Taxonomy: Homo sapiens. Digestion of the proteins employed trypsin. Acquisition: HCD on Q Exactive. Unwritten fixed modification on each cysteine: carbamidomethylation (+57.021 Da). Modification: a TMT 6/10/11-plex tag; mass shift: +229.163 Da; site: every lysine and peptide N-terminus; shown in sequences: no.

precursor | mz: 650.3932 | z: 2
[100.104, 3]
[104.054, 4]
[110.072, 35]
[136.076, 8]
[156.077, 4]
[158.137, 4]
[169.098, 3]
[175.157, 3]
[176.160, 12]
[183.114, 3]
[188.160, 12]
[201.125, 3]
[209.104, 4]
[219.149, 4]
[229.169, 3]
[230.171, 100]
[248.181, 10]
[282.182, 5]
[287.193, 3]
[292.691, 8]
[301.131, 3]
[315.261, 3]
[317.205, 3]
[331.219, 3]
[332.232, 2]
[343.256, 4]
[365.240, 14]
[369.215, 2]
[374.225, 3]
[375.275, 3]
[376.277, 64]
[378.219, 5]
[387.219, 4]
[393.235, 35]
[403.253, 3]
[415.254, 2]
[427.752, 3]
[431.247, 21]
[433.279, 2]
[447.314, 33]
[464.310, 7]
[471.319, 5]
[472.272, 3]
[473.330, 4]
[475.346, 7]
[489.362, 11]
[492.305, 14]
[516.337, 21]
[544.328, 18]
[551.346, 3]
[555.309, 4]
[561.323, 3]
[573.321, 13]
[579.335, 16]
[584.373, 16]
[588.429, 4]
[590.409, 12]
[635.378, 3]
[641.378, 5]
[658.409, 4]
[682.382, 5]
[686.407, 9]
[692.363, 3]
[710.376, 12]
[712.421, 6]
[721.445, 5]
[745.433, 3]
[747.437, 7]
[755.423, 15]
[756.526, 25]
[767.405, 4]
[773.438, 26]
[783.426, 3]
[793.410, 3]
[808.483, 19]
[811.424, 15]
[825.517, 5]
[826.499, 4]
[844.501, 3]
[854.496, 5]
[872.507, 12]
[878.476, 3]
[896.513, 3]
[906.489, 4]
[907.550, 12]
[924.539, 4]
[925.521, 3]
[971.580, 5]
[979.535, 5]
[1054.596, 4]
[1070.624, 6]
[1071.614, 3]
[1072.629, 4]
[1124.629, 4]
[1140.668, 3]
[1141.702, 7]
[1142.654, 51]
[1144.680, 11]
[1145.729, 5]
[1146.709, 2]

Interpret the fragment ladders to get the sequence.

The precursor is at m/z 650.3932, its charge is 2+, and its neutral mass is 1298.772 Da.

Starting from water plus a proton (19.018), the y series reads from the C-terminus:
y1 376.277: +357.259 = K(+229.16)
y2 489.362: +113.085 = L/I
y3 590.409: +101.047 = T
y4 721.445: +131.036 = M
y5 808.483: +87.038 = S
y6 907.550: +99.067 = V
What is left from the last y ion to MH+: 392.23 = Y with the terminal +229.16

b-ion series, N-terminus onward, starting at 1.007 (a proton):
b1 393.235: +392.228 = Y with the terminal +229.16
b2 492.305: +99.070 = V
b3 579.335: +87.030 = S
b4 710.376: +131.041 = M
b5 811.424: +101.048 = T
From the last b ion to the whole peptide (MH+ - H2O): 470.34 = a gap that fits K(+229.16) + L/I (order open)

Peptide: YVSMTIK | calculated mass: 1298.767 Da. Telling L from I takes more than these masses.

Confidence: firm, 99%
What each peak is: 104.05: imm M, 136.08: imm Y, 230.17: tag ion, 365.24: a1, 376.28: y1, 393.24: b1, 464.31: a2, 489.36: y2, 492.31: b2, 551.35: a3, 561.32: b3-H2O, 579.34: b3, 590.41: y3, 682.38: a4, 692.36: b4-H2O, 710.38: b4, 721.45: y4, 783.43: a5, 793.41: b5-H2O, 808.48: y5, 811.42: b5, 907.55: y6